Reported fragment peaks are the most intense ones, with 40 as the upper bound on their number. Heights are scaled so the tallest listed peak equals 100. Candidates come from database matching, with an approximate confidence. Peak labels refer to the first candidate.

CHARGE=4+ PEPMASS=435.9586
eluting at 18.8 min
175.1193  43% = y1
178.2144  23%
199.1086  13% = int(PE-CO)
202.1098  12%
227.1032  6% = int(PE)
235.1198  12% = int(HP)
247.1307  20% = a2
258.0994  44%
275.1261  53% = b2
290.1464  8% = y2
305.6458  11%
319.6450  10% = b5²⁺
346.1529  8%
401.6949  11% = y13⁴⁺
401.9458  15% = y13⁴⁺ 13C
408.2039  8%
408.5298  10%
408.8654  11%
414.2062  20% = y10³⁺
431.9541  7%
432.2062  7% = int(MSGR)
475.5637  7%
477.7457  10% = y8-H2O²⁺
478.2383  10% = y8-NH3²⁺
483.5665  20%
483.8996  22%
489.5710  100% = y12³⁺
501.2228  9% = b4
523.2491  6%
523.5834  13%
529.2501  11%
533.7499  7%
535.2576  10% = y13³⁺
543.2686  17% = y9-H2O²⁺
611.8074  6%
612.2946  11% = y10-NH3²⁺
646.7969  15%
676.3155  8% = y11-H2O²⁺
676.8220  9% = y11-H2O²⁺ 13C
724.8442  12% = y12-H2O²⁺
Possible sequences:
  HHPEHMSGRPREDR | probable
Modifications: none
Chemical formula: C70H109N29O22S
Calculated monoisotopic mass: 1739.8023 Da
Mass error: +1.7 ppm
Share of listed intensity explained: 63%
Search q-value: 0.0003
Protein: Fibronectin (FN1, G7N8U7)
Position in protein: 1483-1496
Taxon: Macaca mulatta

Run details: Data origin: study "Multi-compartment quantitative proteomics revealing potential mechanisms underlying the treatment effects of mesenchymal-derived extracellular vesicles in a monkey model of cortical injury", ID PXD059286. The sample was prepared from Macaca mulatta. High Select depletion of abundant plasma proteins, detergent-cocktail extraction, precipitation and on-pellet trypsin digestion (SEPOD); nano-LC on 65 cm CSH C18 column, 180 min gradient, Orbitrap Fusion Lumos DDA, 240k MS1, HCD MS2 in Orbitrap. Experimental condition: material: depleted plasma; health: cortical injury of primary motor cortex; time: 14 days after injury (before second infusion). Cleaved with trypsin. Fragmentation was carried out by HCD, with Orbitrap Fusion Lumos as the instrument.